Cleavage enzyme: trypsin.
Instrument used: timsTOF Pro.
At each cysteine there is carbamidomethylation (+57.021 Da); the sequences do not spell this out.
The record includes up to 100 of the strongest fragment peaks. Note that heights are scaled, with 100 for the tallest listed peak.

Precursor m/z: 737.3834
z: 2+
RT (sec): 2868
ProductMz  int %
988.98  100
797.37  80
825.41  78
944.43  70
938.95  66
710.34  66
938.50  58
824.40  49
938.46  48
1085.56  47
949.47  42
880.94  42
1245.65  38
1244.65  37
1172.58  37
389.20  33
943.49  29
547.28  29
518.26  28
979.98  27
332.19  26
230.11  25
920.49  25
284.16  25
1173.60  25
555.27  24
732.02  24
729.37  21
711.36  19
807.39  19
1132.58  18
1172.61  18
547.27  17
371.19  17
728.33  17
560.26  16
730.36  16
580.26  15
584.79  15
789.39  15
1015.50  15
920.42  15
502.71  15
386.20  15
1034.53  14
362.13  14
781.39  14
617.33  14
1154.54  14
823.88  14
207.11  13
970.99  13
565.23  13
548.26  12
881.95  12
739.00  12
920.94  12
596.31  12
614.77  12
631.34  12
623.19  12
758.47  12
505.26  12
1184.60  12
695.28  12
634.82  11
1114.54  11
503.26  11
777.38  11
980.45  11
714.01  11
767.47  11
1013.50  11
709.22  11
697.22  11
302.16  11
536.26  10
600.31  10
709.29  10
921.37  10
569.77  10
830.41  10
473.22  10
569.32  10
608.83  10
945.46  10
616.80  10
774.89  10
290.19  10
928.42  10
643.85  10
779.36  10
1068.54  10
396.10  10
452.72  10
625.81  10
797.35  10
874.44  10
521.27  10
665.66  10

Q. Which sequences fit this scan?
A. TSLSFLNRPDLPN
Reliability: 0.99

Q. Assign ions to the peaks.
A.
230.11  y2
284.16  b3-H2O
302.16  b3
371.19  b4-H2O
389.20  b4
518.26  b5-H2O
536.26  b5
555.27  y5
631.34  b6-H2O
634.82  y11-NH3^2
711.36  y6
807.39  y7-H2O
825.41  y7
920.49  y8-H2O
938.50  y8
1068.54  y9-NH3
1085.56  y9
1114.54  b10-NH3
1172.61  y10
1244.65  b11
1245.65  b11 isotope

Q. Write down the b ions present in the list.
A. b3, b4, b5 and b11.

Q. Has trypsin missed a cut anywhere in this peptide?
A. No.